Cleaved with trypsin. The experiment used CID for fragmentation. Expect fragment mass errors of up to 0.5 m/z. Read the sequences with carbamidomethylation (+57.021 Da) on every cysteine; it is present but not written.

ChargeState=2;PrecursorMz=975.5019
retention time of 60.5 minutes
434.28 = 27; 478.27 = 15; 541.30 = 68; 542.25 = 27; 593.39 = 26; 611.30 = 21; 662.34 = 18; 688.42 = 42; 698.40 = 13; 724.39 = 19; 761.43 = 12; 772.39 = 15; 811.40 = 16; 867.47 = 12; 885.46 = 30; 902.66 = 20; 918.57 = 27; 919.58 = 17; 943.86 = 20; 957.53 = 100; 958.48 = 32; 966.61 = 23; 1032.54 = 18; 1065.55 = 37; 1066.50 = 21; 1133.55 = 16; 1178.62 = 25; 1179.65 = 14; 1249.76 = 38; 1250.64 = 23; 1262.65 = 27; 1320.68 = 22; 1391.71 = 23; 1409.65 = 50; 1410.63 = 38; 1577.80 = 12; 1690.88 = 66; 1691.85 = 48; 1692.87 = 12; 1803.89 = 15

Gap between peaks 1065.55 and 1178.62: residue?
Measured gap 113.07 versus residue mass 113.08: a match to leucine or isoleucine (L/I).

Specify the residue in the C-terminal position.
It is lysine (K).

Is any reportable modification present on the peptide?
Yes, specifically oxidation on M11 and oxidation on M14.

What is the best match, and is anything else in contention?
ITDAASAAALM(+15.99)TEM(+15.99)PAIIK
Confidence: very strong

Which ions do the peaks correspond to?
  541.30 y5 or b6-H2O
  688.42 y6
  772.39 b9
  811.40 y16^2
  867.47 b10-H2O
  885.46 b10
  918.57 y8
  919.58 y8 13C
  966.61 precursor-H2O^2
  1032.54 b11
  1065.55 y9
  1066.50 y9 13C
  1133.55 b12
  1178.62 y10
  1179.65 y10 13C
  1249.76 y11
  1250.64 y11 13C
  1262.65 b13
  1320.68 y12
  1391.71 y13
  1409.65 b14
  1410.63 b14 13C
  1577.80 b16
  1690.88 b17
  1691.85 b17 13C
  1803.89 b18